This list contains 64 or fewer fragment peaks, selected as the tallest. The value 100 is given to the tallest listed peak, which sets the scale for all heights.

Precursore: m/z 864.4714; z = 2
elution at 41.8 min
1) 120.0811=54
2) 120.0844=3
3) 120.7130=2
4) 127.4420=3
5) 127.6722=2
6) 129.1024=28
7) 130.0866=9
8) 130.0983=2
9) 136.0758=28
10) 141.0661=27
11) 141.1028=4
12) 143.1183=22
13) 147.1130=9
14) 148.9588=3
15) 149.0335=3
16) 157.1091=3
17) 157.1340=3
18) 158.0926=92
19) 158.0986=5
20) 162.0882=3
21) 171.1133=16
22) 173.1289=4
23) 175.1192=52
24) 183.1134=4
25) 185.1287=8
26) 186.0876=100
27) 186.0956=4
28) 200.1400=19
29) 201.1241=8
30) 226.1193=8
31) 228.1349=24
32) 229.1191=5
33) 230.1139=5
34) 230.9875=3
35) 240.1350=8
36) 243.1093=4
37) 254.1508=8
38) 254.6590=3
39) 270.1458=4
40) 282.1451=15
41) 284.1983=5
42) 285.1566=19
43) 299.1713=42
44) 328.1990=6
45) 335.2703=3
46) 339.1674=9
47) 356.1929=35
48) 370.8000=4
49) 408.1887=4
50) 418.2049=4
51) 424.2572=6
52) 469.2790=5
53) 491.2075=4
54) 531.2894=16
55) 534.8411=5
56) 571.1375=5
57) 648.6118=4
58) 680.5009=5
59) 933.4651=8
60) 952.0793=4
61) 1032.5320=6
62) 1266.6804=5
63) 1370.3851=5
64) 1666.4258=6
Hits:
- NALGINIVSLSDINER (confident)
Modified residues: none; Formula: C73H126N22O26; Monoisotopic mass: 1726.9214 Da; Precursor error: +4.0 ppm; Explained intensity: 64%; Backbone bonds with an ion: 9 of 15; From protein: Phosphoenolpyruvate-protein phosphotransferase (ptsI, A0A1Q1K482); Observed mass: 1726.928 Da; Residues the ladder does not order: N1-A2, N6-I7, S9-D12, N14-E15
Identified fragments:
| m/z | ion |
|---|---|
| 186.0876 | b2 |
| 158.0926 | a2 |
| 175.1192 | y1 |
| 299.1713 | b3 |
| 356.1929 | b4 |
| 228.1349 | internal-IN |
| 143.1183 | internal-LG-CO |
| 200.1400 | internal-IN-CO |
| 285.1566 | internal-GIN |
| 531.2894 | y4 |
| 171.1133 | internal-LG |
| 282.1451 | b3-NH3 |
| 339.1674 | b4-NH3 |
| 933.4651 | y8 |
| 185.1287 | internal-AL |
| 201.1241 | internal-SL |
| 1032.5320 | y9 |
| 328.1990 | a4 |
| 469.2790 | b5 |
| 229.1191 | internal-DI |
| 284.1983 | internal-LGI |
| 183.1134 | internal-SL-H2O |
| 418.2049 | y3 |
| 173.1289 | internal-SL-CO |
| 157.1340 | internal-AL-CO |
| 157.1091 | y1-H2O |

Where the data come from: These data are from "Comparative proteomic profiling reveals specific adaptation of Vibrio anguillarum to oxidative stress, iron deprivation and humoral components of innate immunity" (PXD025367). Sample origin: Vibrio anguillarum. Peptides were produced with trypsin as the protease. How were the spectra acquired? On Q Exactive, using HCD.